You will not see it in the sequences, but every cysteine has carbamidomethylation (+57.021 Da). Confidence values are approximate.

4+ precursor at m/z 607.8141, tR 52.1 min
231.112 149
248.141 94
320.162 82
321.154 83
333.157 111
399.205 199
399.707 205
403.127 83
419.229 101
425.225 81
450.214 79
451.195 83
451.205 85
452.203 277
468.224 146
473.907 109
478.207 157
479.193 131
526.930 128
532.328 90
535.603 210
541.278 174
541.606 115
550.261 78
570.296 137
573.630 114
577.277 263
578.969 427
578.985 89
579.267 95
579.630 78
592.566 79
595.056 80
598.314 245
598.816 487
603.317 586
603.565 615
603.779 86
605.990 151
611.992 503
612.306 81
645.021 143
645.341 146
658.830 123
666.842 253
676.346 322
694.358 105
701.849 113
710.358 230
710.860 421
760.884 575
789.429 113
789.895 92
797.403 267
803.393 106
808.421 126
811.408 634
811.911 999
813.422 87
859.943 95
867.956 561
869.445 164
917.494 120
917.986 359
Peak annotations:
| m/z | ion |
|---|---|
| 248.141 | a2+ |
| 320.162 | internal-GYV |
| 333.157 | b3+ |
| 399.205 | y6++ |
| 399.707 | y6++ M+1 |
| 419.229 | internal-GYVV |
| 473.907 | y12+++ |
| 478.207 | b4-H2O+ |
| 479.193 | b4-NH3+ |
| 541.278 | y14+++ |
| 577.277 | b5-H2O+ |
| 578.969 | y15+++ |
| 598.314 | y10++ |
| 603.317 | precursor-H2O++++ |
| 603.565 | precursor-NH3++++ |
| 611.992 | y16+++ |
| 645.021 | y17+++ |
| 666.842 | y11++ |
| 694.358 | b6+ |
| 701.849 | y12-NH3++ |
| 710.358 | y12++ |
| 760.884 | y13++ |
| 789.429 | b7-H2O+ |
| 797.403 | y6+ |
| 811.408 | y14++ |
| 811.911 | y14++ M+1 |
| 867.956 | y15++ |
| 917.494 | y16++ |
Leading candidate: QFGYVVLTTSHGILDHEEARR (confidence 0.99)
Modified residues: none
Formula: C107H166N32O33
Calculated mass: 2427.2295 Da
Matched intensity: 61%
Precursor neutral mass: 2427.227 Da

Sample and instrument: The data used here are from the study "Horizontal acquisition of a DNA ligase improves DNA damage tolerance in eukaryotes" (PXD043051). The sample material stems from Adineta vaga. The sample: material: whole animal soluble protein extract. Proteolysis was carried out with trypsin. Instrument used: timsTOF Pro.